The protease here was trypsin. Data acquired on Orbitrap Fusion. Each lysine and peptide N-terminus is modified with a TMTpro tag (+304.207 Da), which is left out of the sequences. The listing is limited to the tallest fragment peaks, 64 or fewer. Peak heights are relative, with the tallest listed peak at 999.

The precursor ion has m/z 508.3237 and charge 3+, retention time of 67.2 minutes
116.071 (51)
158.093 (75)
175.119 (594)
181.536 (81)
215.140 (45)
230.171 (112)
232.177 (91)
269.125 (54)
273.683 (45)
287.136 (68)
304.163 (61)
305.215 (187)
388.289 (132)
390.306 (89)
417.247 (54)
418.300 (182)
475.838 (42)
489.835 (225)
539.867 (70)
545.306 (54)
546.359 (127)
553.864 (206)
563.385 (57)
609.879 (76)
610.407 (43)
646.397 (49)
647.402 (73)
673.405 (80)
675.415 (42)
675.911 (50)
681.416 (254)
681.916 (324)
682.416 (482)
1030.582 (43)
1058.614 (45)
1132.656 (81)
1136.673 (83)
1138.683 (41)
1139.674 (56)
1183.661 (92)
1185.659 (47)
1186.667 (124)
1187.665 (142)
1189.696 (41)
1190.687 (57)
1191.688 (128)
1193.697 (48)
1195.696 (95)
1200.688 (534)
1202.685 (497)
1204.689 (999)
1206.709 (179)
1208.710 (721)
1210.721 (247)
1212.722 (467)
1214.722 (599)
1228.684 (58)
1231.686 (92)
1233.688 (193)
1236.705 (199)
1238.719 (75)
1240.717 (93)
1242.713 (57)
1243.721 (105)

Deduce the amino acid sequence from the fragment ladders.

Taking the precursor at m/z 508.3237 with its charge of 3+, we get a neutral mass of 1521.949 Da.

With water plus a proton (19.018) as the starting point, the y ladder from the C-terminus reads:
y1 175.119: +156.101 = R
y2 304.163: +129.044 = E
y3 417.247: +113.084 = L/I
y4 545.306: +128.059 = Q
Last y ion to whole peptide (MH+): 977.65 = a stretch of undetermined residues

Take a proton (1.007) as the start and read the b series from the N-terminus:
b1 418.300: +417.293 = L/I with the terminal +304.21
b2 546.359: +128.059 = Q

Joining the ladders at b 546.359 and y 545.306: 432.30 = K(+304.21)

The peptide assignment is LQKQIER, for which the calculated mass is 1521.949 Da. These steps cannot tell L from I.

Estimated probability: 95%
Identified fragments: 175.12 is y1, 304.16 is y2, 417.25 is y3, 545.31 is y4, 418.30 is b1, 546.36 is b2, 489.84 is b3^2, 553.86 is b4^2, 610.41 is b5^2, 158.09 is y1-NH3, 287.14 is y2-NH3, 390.31 is a1, 305.22 is tag ion